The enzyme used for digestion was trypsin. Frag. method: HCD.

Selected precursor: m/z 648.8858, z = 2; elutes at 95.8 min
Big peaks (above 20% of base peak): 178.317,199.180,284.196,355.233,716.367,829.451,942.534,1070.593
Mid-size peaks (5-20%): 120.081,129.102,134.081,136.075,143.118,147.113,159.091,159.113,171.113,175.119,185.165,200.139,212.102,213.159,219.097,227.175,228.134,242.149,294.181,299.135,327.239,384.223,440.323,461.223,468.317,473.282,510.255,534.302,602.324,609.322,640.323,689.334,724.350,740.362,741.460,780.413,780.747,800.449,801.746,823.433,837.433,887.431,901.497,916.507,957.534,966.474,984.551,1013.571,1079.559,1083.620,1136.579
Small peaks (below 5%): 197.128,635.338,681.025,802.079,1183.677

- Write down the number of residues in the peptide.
  Number of residues: 13.

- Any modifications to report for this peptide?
  No, there is none to report.

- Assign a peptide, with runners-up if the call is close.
  #1 LLGAILNEGGLAR (confidence 99%)

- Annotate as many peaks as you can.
  y1 +R	175.119
y5	473.282
y6 +E	602.324
y7 +N	716.367
y8 +L	829.451
y9 +I	942.534
y10 +A	1013.571
y11 +G	1070.593
y12 +L	1183.677
b2 +LL	227.175
b3 +G	284.196
b4 +A	355.233
b5 +I	468.317
a2	199.180
a4	327.239
a5	440.323
internal LG-CO	143.118
internal LG	171.113
internal LN-CO	200.139
internal LN	228.134
internal LGA	242.149